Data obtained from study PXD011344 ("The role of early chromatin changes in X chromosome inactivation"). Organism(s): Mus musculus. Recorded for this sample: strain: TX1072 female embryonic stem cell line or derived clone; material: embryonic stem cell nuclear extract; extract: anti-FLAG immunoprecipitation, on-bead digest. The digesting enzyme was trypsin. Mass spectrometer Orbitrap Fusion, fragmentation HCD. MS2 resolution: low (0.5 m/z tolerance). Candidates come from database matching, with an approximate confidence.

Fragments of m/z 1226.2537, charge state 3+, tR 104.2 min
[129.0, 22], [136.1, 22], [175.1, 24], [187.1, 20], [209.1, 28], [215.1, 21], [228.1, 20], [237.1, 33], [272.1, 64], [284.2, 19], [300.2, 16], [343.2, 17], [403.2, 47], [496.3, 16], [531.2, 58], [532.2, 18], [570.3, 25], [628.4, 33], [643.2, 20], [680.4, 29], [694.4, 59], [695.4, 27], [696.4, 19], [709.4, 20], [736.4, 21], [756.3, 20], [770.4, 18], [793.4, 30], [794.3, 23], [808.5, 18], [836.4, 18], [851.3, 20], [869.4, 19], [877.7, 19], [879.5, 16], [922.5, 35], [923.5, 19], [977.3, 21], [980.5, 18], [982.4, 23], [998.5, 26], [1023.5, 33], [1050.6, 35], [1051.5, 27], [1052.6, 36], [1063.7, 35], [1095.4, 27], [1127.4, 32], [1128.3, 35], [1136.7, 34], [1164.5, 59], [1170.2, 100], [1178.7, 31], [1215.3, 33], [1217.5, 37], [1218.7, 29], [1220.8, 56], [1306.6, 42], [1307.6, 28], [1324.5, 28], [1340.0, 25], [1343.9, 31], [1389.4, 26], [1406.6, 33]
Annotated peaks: immonium Y 136.1; y1 175.1; y2 272.1; b3 343.2; y3 403.2; y5 531.2; y5+i 532.2; b5 570.3; y6 694.4; y6+i 695.4; b7 770.4; y7 793.4; y8 922.5; y8+i 923.5; b9-H2O 980.5; b9 998.5; y9 1050.6; y9+i 1051.5; b10 1127.4; b21^2 1136.7; y10 1178.7; y11 1306.6; y11+i 1307.6; y24^2 1340.0
Potential peptides:
#1 DINKVAEDLESEGLMAEEVQAVQQQEVYGAMPR (prob. 0.99)
Chemical formula: C155H250N42O57S2; Precursor error: -0.1 ppm; Explained intensity: 40%; Cleavages seen: 16 of 32; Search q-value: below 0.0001; Residues the ladder does not order: D1-N3, K4-V5, A6-E7, D8-L9, S11-A21, G29-A30